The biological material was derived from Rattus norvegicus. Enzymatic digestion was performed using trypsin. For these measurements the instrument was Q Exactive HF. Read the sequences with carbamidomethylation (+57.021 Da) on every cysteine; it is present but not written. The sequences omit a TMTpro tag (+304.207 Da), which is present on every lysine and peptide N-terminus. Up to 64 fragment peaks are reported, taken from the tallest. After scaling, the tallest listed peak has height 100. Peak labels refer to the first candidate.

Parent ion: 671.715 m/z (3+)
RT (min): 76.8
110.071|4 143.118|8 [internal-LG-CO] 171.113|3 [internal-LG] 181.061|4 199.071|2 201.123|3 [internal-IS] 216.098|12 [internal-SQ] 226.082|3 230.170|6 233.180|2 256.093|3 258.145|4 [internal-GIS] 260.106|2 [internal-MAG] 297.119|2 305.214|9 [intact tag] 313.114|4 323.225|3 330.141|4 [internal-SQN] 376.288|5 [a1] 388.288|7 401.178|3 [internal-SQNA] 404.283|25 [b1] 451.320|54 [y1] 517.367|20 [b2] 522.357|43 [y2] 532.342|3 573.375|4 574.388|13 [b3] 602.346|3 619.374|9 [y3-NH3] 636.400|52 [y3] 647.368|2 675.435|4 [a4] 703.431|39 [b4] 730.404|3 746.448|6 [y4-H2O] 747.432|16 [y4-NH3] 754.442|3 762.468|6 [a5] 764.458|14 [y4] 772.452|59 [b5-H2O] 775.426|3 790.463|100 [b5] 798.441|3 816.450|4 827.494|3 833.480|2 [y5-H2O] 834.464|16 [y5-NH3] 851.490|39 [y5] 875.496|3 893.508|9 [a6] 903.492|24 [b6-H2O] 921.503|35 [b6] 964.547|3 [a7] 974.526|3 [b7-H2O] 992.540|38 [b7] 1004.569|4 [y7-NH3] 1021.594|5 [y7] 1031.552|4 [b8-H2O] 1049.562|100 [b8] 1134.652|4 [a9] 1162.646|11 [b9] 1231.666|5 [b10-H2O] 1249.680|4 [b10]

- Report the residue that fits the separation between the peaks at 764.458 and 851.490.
  That is a gap of 87.032, so it matches serine (S) (residue mass 87.032).

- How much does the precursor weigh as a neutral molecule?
  2012.123 Da, where the mass equals 3 times (m/z − 1.00728).

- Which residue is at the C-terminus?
  That is lysine (K).

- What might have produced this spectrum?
  VLGESMAGISQNAK [very strong, 99%]

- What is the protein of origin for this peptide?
  Talin 2 (Tln2, D3ZA84), residues 1406 to 1419; it is shared, with other genes numbering 1.

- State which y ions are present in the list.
  y1, y2, y3, y4, y5 and y7.